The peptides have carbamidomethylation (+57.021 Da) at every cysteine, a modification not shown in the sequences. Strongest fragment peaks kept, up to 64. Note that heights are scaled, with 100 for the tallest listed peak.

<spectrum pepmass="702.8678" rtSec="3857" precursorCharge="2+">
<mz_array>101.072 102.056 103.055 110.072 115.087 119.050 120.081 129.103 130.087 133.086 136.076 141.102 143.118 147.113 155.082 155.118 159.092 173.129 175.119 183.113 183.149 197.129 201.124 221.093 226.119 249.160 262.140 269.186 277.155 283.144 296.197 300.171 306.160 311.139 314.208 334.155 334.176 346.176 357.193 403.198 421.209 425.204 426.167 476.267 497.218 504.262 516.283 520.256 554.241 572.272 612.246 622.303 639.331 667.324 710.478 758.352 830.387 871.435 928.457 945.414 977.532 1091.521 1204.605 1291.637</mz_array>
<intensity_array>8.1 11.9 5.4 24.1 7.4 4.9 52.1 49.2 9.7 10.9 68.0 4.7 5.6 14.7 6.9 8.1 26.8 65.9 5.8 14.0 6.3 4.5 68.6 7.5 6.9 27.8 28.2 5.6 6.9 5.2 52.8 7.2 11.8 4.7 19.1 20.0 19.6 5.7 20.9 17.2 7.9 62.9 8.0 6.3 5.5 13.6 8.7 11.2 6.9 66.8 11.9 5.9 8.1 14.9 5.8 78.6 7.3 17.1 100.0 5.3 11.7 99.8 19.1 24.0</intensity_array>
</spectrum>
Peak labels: 120.081 [imm F] | 129.103 [y1-H2O] | 130.087 [y1-NH3] | 136.076 [imm Y] | 147.113 [y1] | 159.092 [imm W] | 173.129 [a2] | 183.113 [b2-H2O] | 201.124 [b2] | 221.093 [int(YG)] | 249.160 [int(IY-CO)] | 262.140 [y2] | 277.155 [int(IY)] | 283.144 [int(FY-CO)] | 296.197 [b3-H2O] | 300.171 [int(IW)] | 306.160 [int(WF-CO)] | 311.139 [int(FY)] | 314.208 [b3] | 334.155 [int(WF)] | 334.176 [int(IYG)] | 357.193 [int(GIW)] | 421.209 [int(SIYG)] | 425.204 [y3] | 426.167 [int(FYD)] | 497.218 [int(WFY)] | 504.262 [int(GIWF)] | 516.283 [b5-H2O] | 520.256 [int(YGIW)] | 572.272 [y4] | 612.246 [int(WFYD)] | 758.352 [y5] | 871.435 [y6] | 928.457 [y7] | 1091.521 [y8] | 1204.605 [y9] | 1291.637 [y10]
Call: LSIYGIWFYDK [firm]
Mods: none
Chemical formula: C71H97N13O17
Monoisotopic mass: 1403.7125 Da
Error: +6.1 ppm
Explained intensity: 84%
From protein: mRNA-decapping enzyme 1B (DCP1B, Q8IZD4)
Order not shown by the fragments: none

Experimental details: Sample species: Homo sapiens. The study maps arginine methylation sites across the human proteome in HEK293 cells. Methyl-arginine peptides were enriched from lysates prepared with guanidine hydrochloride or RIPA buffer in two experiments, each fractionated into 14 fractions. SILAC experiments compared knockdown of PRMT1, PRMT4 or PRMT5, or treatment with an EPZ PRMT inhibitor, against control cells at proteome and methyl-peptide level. Recorded for this sample: strain: HEK293; material: cells; fraction: 08. Digestion was done with trypsin. Ions fragmented via HCD.